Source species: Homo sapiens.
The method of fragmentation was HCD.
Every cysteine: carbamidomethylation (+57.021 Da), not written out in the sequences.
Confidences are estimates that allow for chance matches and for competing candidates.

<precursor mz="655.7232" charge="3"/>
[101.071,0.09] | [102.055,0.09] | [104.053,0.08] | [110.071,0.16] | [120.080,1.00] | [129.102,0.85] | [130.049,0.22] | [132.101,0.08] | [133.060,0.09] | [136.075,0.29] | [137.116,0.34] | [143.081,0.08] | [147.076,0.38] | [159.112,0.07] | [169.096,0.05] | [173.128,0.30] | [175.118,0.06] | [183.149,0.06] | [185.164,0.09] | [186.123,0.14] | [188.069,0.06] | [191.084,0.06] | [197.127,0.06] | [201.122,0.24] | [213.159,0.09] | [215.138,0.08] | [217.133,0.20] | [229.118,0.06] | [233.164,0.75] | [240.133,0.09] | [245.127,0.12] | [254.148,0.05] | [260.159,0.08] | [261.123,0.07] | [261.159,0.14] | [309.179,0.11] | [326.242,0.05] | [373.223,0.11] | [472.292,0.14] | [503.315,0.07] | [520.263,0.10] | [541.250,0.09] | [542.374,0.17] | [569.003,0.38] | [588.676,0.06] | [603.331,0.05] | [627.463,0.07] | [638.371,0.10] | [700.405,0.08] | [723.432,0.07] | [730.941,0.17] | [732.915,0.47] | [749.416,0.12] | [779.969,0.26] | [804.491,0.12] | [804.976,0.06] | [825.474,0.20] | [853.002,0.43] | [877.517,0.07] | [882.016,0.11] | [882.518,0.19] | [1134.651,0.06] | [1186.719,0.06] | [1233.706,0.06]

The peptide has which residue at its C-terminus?
Glutamine (Q)

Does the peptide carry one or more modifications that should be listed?
Modifications to report: none.

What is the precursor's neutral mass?
(m/z − 1.00728) × 3 = 1964.148 Da.

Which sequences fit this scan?
- FLPFKVVEKKTKPYIQ [99%]

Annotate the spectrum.
120.080 -> Imm-F, 233.164 -> a2, 853.002 -> y14++, 569.003 -> y14+++, 147.076 -> y1, 136.075 -> Imm-Y, 130.049 -> y1-NH3, 730.941 -> y12++, 261.159 -> b2, 472.292 -> PFKV internal, 749.416 -> y6, 373.223 -> PFK internal, 101.071 -> Imm-Q, 102.055 -> Imm-E, 700.405 -> PFKVVE internal, 260.159 -> y2, 877.517 -> y7, 1233.706 -> y10, 1134.651 -> y9